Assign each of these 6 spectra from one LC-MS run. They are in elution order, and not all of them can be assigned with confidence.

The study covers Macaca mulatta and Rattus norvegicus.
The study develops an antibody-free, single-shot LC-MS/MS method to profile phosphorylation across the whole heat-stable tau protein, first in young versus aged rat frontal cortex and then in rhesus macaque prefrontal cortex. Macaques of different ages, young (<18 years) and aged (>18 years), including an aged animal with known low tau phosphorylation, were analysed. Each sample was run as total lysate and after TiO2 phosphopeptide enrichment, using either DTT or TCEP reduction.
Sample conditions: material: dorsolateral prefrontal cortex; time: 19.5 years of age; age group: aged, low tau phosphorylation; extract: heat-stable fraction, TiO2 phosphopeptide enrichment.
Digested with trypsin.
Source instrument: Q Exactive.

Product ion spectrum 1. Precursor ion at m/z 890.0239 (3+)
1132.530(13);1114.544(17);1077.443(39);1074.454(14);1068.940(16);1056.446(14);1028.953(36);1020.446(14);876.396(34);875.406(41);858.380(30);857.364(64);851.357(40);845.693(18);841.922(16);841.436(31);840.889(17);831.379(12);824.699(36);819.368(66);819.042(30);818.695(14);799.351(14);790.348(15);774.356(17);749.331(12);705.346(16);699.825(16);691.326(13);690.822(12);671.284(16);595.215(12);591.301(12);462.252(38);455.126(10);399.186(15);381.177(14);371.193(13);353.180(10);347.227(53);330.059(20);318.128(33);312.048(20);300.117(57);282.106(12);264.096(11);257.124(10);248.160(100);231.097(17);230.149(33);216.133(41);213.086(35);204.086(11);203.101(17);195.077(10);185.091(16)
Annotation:
203.101: a2
213.086: b2-18
216.133: SK internal
230.149: y2-18
231.097: b2
248.160: y2
300.117: b3-18
318.128: b3
347.227: y3
353.180: y6^2
399.186: b4-18
462.252: y4
591.301: y5
671.284: y11-18^2
699.825: y12-98^2
705.346: y6
774.356: y7-98
799.351: b14-98^2
857.364: precursor-98^3
858.380: b8-18
875.406: y8-98
876.396: b8
1074.454: b10-98
1077.443: y18-98^2
1132.530: y10-98
Candidates:
1. ETSVSKEDT[+79.9663]DHEEKTS[+79.9663]NEDVTK, 0.80
2. ETSVSKEDT[+79.9663]DHEEKT[+79.9663]SNEDVTK, 0.10
3. ETSVS[+79.9663]KEDTDHEEKTS[+79.9663]NEDVTK, 0.10
The fragments leave the site open.
Protein match: PC4 and SFRS1-interacting protein (PSIP1, F6W6Z6)

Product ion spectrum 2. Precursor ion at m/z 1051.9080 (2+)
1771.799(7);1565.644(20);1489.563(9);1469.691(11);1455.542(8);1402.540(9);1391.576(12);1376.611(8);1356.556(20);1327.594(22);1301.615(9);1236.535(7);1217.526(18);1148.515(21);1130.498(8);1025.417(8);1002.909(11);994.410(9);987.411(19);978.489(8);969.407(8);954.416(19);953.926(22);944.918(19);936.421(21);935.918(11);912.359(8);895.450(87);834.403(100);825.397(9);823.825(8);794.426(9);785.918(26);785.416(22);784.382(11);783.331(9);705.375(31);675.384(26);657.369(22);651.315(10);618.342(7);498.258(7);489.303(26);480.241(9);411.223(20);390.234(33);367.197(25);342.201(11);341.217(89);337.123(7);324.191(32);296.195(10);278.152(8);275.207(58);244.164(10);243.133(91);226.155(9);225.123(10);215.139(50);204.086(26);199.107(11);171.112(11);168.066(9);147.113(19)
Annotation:
147.113: y1
215.139: a2
225.123: b2-18
243.133: b2
275.207: y2
324.191: b3-18
342.201: b3
390.234: y3
411.223: b4-18
489.303: y4
498.258: b5-18
618.342: y5
705.375: y6
987.411: y8
1002.909: precursor-98^2
1148.515: y11-98
1402.540: y13-98
1489.563: y14-98
Candidates:
1. ELVSSSSS[+79.9663]GSDS[+79.9663]DSEVDKK, 0.40
2. ELVSSSS[+79.9663]SGSDS[+79.9663]DSEVDKK, 0.30
3. ELVSSS[+79.9663]SSGSDS[+79.9663]DSEVDKK, 0.15
The fragments leave the site open.

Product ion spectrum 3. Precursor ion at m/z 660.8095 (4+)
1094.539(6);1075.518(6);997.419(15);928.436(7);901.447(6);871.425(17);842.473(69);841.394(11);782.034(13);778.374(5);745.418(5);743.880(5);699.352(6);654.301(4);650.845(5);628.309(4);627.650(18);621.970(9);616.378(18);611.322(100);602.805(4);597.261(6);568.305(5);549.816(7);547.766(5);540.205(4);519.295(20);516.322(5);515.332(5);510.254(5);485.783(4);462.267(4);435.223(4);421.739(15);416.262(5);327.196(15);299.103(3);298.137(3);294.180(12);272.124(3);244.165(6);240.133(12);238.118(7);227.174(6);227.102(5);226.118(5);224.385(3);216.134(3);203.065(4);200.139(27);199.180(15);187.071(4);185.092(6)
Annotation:
200.139: b2
416.262: y4
421.739: y8^2
485.783: y9^2
515.332: y5
549.816: y11^2
616.378: y6
650.845: y13^2
699.352: y14-18^2
743.880: y15^2
745.418: y7
842.473: y8
Candidates:
1. KAPSAS[+79.9663]DSDSKADSDGAKPETVAVAR, 0.25
2. KAPSASDS[+79.9663]DSKADSDGAKPETVAVAR, 0.25
3. KAPS[+79.9663]ASDSDSKADSDGAKPETVAVAR, 0.20
4. KAPSASDSDS[+79.9663]KADSDGAKPETVAVAR, 0.20
The fragments leave the site open.

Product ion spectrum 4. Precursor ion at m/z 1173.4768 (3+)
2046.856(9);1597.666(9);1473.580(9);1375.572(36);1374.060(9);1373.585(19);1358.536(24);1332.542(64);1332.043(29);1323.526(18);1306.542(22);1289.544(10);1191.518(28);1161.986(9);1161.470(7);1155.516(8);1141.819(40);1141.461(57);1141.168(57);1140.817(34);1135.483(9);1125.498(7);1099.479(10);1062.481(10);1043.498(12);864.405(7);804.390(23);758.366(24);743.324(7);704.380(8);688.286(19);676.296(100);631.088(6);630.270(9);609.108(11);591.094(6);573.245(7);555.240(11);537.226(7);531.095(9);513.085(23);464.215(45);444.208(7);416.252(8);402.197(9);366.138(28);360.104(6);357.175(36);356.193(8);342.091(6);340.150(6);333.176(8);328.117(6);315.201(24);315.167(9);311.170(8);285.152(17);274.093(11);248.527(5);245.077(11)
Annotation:
245.077: ED internal
315.167: y3-18
333.176: y3
340.150: b3-17
357.175: b3
402.197: SEGK internal
444.208: b4
464.215: y4
555.240: b5-18
573.245: b5
630.270: b6
676.296: y6
688.286: y12-98^2
758.366: b7
804.390: y7
1062.481: y9
1099.479: b10
1140.817: precursor-98^3
1161.470: y21-98^2
1191.518: y10
1306.542: y11
1332.043: y24-98^2
1332.542: y24-98^2 13C
1375.572: y12-98
1473.580: y26^2
Candidates:
1. NLESEGKPEDEGSTEDEAKS[+79.9663]DEEEKPDMEGK, 0.85
Modified residues: phosphorylation on S20
Error: -0.0 ppm
Intensity explained: 53%
Protein match: Transcription elongation factor A like 5 (TCEAL5, F6XD25)

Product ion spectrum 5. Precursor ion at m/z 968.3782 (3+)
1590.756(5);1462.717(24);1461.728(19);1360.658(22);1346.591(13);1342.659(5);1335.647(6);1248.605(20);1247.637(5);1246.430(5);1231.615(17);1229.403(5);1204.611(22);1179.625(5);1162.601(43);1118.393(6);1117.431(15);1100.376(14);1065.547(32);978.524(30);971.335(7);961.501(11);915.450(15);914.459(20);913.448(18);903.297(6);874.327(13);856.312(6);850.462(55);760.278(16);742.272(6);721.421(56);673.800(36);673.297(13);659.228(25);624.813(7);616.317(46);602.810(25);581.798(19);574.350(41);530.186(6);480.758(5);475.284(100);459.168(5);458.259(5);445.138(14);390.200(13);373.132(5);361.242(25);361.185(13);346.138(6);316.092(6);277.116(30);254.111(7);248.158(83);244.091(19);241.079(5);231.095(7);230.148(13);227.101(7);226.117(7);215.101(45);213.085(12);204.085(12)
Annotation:
213.085: ET-18 internal
215.101: b2
230.148: y2-18
231.095: ET internal
244.091: NE internal
248.158: y2
277.116: EF internal
346.138: b3
361.185: FVN internal
361.242: y3
373.132: NEE internal
458.259: y4-17
475.284: y4
480.758: y8-18^2
530.186: b5-98
574.350: y5
581.798: y10^2
616.317: y11-98^2
659.228: b6-98
721.421: y6
760.278: b7-98
850.462: y7
874.327: b8-98
961.501: y8-17
978.524: y8
1065.547: y9
1162.601: y10
1231.615: y11-98
1246.430: b11-98
1360.658: y12-98
1590.756: y14-98
Candidates:
1. DVMS[+79.9663]DETNNEETES[+79.9663]PSQEFVNITK, 0.80
2. DVMSDET[+79.9663]NNEETES[+79.9663]PSQEFVNITK, 0.15
The fragments leave the site open.

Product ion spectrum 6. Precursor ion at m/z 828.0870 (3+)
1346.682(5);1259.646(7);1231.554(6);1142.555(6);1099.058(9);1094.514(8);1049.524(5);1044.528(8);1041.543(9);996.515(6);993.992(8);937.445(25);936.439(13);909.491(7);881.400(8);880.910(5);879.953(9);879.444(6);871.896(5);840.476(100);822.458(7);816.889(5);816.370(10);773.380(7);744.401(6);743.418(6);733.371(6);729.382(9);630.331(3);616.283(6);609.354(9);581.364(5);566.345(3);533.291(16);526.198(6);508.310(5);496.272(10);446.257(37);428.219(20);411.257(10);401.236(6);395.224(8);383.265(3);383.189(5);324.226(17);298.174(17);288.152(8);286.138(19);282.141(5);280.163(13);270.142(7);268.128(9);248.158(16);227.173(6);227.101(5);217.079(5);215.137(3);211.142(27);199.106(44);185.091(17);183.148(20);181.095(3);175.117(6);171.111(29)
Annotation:
171.111: a2
181.095: b2-18
183.148: PL-28 internal
185.091: PS internal
199.106: b2
211.142: PL internal
215.137: TI internal
227.173: LI internal
248.158: y2
268.128: b3-18
280.163: SPL-18 internal
282.141: PSP internal
286.138: b3
298.174: SPL internal
324.226: PLI internal
383.189: b4
395.224: PSPL internal
411.257: SPLI internal
446.257: y4
496.272: b5
508.310: PSPLI internal
533.291: y5
581.364: a6
609.354: b6
616.283: y11^2
729.382: b14-18^2
743.418: y7
816.370: y15^2
822.458: y8-18
840.476: y8
871.896: y16-18^2
880.910: y16^2
909.491: y9-98
937.445: y17^2
993.992: y18^2
996.515: y10-98
1094.514: y10
1099.058: y20^2
1142.555: y21^2
1231.554: y11
Candidates:
1. TPSPLILEGTIEHSS[+79.9663]PPLSPTTK, 0.90
2. TPSPLILEGTIEHS[+79.9663]SPPLSPTTK, 0.10
The fragments leave the site open.
Modified residues: phosphorylation on S15
Error: -0.5 ppm
Intensity explained: 78%